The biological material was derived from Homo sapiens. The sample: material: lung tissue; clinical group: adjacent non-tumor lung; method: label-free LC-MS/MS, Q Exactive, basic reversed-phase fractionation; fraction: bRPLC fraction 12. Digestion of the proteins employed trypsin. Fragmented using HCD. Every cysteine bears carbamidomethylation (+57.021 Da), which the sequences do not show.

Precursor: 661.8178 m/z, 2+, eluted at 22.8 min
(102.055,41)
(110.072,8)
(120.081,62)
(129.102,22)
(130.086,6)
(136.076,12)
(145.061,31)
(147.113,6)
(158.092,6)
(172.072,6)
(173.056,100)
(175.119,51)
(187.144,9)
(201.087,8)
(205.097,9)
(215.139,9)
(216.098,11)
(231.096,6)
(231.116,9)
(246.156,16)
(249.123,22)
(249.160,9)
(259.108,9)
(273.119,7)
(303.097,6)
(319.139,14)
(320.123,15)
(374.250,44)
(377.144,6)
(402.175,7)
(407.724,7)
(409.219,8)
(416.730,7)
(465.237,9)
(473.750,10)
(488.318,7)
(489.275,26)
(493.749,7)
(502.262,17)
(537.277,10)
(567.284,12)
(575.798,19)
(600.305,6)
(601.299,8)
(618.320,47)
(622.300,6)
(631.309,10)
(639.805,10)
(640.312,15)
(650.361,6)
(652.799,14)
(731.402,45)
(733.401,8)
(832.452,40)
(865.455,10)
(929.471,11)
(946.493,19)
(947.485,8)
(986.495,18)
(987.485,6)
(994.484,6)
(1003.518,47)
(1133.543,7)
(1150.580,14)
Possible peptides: {"(+43.01)-EFGNTLEDKAR": "confident, 99%"}
Modified residues: carbamylation on the N-terminus; Molecular formula: C55H87N17O21; Calculated monoisotopic mass: 1321.6262 Da; Error: -3.9 ppm; Intensity explained: 76%; Bonds covered: 10 of 10; From protein: Apolipoprotein C-I (APOC1, P02654); Organism: Homo sapiens; Neutral mass: 1321.621 Da
Fragment ions:
(102.055,41) "immonium E"
(110.072,8) "?"
(120.081,62) "immonium F"
(129.102,22) "?"
(130.086,6) "?"
(136.076,12) "?"
(145.061,31) "a1"
(147.113,6) "?"
(158.092,6) "y1-NH3"
(172.072,6) "int(GN)"
(173.056,100) "b1"
(175.119,51) "y1"
(187.144,9) "int(TL-CO)"
(201.087,8) "?"
(205.097,9) "int(FG)"
(215.139,9) "int(TL)"
(216.098,11) "int(NT)"
(231.096,6) "?"
(231.116,9) "?"
(246.156,16) "y2"
(249.123,22) "?"
(249.160,9) "?"
(259.108,9) "?"
(273.119,7) "int(GNT)"
(303.097,6) "?"
(319.139,14) "int(FGN)"
(320.123,15) "b2"
(374.250,44) "y3"
(377.144,6) "b3"
(402.175,7) "?"
(407.724,7) "y7-H2O 2+"
(409.219,8) "?"
(416.730,7) "y7 2+"
(465.237,9) "y8-NH3 2+"
(473.750,10) "y8 2+"
(488.318,7) "?"
(489.275,26) "y4"
(493.749,7) "y9-NH3 2+"
(502.262,17) "y9 2+"
(537.277,10) "?"
(567.284,12) "y10-NH3 2+"
(575.798,19) "y10 2+"
(600.305,6) "y5-H2O"
(601.299,8) "y5-NH3"
(618.320,47) "y5"
(622.300,6) "?"
(631.309,10) "?"
(639.805,10) "?"
(640.312,15) "?"
(650.361,6) "?"
(652.799,14) "?"
(731.402,45) "y6"
(733.401,8) "?"
(832.452,40) "y7"
(865.455,10) "?"
(929.471,11) "y8-NH3"
(946.493,19) "y8"
(947.485,8) "?"
(986.495,18) "y9-NH3"
(987.485,6) "?"
(994.484,6) "?"
(1003.518,47) "y9"
(1133.543,7) "?"
(1150.580,14) "y10"